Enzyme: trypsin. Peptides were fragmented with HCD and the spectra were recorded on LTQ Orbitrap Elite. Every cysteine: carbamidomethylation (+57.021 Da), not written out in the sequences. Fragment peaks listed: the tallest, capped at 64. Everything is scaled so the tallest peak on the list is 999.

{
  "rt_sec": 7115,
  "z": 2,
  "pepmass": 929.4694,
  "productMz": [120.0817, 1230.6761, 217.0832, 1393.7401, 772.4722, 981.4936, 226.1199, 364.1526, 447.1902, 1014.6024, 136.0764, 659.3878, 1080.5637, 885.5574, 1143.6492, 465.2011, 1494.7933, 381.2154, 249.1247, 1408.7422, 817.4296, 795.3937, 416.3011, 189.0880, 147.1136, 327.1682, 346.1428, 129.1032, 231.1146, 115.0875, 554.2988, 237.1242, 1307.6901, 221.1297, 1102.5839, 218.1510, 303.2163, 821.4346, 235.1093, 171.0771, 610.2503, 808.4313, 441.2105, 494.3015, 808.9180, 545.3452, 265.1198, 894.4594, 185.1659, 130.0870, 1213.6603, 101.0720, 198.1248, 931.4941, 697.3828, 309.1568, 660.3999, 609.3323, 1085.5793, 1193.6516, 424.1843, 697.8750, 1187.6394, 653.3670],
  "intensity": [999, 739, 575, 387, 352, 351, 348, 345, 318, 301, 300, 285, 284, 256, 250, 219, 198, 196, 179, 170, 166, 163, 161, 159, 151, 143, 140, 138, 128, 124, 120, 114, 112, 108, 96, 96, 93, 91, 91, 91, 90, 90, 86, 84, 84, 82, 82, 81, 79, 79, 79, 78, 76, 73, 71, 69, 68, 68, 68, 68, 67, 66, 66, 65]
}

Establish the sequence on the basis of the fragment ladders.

The precursor ion at m/z 929.4694 carries charge 2+, so its neutral mass is 1856.924 Da.

y-ion ladder, read starting at the C-terminus, from H2O plus a proton (19.018):
y1 147.1136: +128.0958 = K
y2 303.2163: +156.1027 = R
y3 416.3011: +113.0848 = L/I
y4 545.3452: +129.0441 = E
y5 659.3878: +114.0426 = N
y6 772.4722: +113.0844 = L/I
y7 885.5574: +113.0852 = L/I
y8 1014.6024: +129.0450 = E
y9 1143.6492: +129.0468 = E
y10 1230.6761: +87.0269 = S
y11 1393.7401: +163.0640 = Y
y12 1494.7933: +101.0532 = T
The whole peptide (MH+) lies 363.14 above the last y ion, matching an unassigned stretch

Take a proton (1.007) as the start and read the b series from the N-terminus:
b2 217.0832: +216.0759 = a gap, perhaps D + T, or E + S
b3 364.1526: +147.0694 = F
b4 465.2011: +101.0485 = T

So far the sequence reads <216.0759>FTYSEELLNELRK, with masses in place of the unread parts. L is written for L/I.

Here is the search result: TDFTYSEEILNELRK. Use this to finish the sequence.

- TD: calculated 216.075, observed 216.0759
Total: 1856.916 Da calculated, 1856.924 Da from the precursor.

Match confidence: 99%
Annotated peaks: 147.1136 is y1, 303.2163 is y2, 416.3011 is y3, 545.3452 is y4, 659.3878 is y5, 772.4722 is y6, 885.5574 is y7, 1014.6024 is y8, 1143.6492 is y9, 1230.6761 is y10, 1393.7401 is y11, 1494.7933 is y12, 821.4346 is y13^2, 217.0832 is b2, 364.1526 is b3, 465.2011 is b4, 129.1032 is y1-H2O, 130.0870 is y1-NH3, 1213.6603 is y10-NH3, 346.1428 is b3-H2O, 447.1902 is b4-H2O, 610.2503 is b5-H2O, 189.0880 is a2, 221.1297 is int FT-CO, 231.1146 is int FT-H2O, 237.1242 is int TY-CO, 249.1247 is int FT, 265.1198 is int TY, 120.0817 is imm F, 136.0764 is imm Y